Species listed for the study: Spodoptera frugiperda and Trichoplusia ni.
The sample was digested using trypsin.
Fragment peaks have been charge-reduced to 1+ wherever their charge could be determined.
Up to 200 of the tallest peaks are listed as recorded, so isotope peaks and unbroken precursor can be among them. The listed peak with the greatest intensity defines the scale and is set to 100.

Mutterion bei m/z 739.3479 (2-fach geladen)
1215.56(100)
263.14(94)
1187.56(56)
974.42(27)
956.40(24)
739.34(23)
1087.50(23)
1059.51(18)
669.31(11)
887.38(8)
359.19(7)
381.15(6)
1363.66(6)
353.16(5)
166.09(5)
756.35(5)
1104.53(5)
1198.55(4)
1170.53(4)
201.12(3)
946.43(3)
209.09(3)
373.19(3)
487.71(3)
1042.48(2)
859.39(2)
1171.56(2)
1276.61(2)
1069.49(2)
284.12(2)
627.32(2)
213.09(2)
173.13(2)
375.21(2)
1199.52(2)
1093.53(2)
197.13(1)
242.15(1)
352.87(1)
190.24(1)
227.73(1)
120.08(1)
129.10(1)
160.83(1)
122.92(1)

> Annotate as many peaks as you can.
* 166.09 = y1 +F
* 263.14 = y2 +P
* 669.31 = b5
* 756.35 = b6 +S
* 887.38 = b7 +M
* 974.42 = b8 +S
* 487.71 = b8²⁺
* 1087.50 = b9 +L
* 1215.56 = b10 +Q
* 373.19 = y3-H2O
* 956.40 = b8-H2O
* 1069.49 = b9-H2O
* 859.39 = a7
* 1059.51 = a9
* 1187.56 = a10
* 173.13 = internal SL-CO
* 201.12 = internal SL
* 120.08 = imm(F)

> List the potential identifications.
RPNWDSMSLQPF (99%)

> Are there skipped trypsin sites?
None present.

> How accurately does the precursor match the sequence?
Error in ppm: -0.5 (calculated m/z 739.3483).

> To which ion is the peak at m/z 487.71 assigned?
The m/z 487.71 peak is b8²⁺, meaning the first 8 residues (RPNWDSMS), charge 2+.